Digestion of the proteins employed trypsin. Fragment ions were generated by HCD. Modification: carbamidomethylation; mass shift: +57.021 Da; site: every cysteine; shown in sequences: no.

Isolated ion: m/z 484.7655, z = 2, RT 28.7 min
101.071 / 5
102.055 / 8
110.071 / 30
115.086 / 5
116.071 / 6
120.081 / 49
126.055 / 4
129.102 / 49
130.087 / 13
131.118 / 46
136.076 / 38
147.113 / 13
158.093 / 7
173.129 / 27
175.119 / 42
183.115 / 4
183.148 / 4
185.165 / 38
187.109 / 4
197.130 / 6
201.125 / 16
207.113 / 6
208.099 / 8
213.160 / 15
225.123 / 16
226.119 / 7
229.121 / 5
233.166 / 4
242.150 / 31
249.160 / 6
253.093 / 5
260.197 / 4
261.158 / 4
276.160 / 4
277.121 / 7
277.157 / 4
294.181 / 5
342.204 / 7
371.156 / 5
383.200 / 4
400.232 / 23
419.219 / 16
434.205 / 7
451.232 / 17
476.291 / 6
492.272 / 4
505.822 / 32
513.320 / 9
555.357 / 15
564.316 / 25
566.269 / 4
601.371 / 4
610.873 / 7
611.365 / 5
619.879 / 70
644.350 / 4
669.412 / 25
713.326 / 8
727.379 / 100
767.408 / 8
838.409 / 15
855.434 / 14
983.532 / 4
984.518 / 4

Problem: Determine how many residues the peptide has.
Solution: Peptide length = 7 residues.

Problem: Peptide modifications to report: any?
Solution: No, there is none to report.

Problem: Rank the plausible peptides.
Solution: LQYLFER
P(correct): 98%

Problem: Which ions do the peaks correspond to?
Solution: 101.07 -> imm Q; 102.06 -> imm E; 120.08 -> imm F; 136.08 -> imm Y; 158.09 -> y1-NH3; 175.12 -> y1; 225.12 -> b2-NH3; 242.15 -> b2; 419.22 -> y6-H2O++; 434.21 -> y3-NH3; 451.23 -> y3; 564.32 -> y4; 727.38 -> y5; 838.41 -> y6-NH3; 855.43 -> y6

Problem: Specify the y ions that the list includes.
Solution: y1, y3, y4, y5 and y6.

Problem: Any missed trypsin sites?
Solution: None present.

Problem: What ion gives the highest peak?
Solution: m/z 727.379 is y5: the last 5 residues (YLFER), charge 1+.